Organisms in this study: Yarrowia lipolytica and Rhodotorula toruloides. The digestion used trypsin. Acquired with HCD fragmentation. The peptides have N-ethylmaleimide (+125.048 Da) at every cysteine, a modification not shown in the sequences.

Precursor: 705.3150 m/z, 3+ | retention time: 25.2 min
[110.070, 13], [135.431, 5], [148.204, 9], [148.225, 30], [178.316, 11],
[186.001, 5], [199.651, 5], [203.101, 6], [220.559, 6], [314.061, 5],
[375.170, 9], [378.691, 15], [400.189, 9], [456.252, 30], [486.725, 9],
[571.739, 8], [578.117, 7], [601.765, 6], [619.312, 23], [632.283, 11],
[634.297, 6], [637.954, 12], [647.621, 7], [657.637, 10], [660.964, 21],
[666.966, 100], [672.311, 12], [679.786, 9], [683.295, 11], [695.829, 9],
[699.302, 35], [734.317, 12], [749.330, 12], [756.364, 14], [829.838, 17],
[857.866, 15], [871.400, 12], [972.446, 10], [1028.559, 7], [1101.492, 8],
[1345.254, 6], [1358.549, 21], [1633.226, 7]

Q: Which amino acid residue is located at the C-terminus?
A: Serine (S).

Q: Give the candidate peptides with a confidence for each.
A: DQRPHDYTETDHYPRPS
Match confidence: firm, 99%
Other possibilities: none

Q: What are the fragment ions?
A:
666.966: y16+++
699.302: parent-H2O+++
456.252: y4
619.312: y5
1358.549: b11
829.838: b13++
857.866: y14++
378.691: y6++
756.364: y6
110.070: imm H
749.330: b6
871.400: y7
683.295: y11++
972.446: y8
486.725: y8++
679.786: b11++
375.170: b6++
400.189: b3
1101.492: y9
571.739: b9++
203.101: y2
601.765: y10++
634.297: b5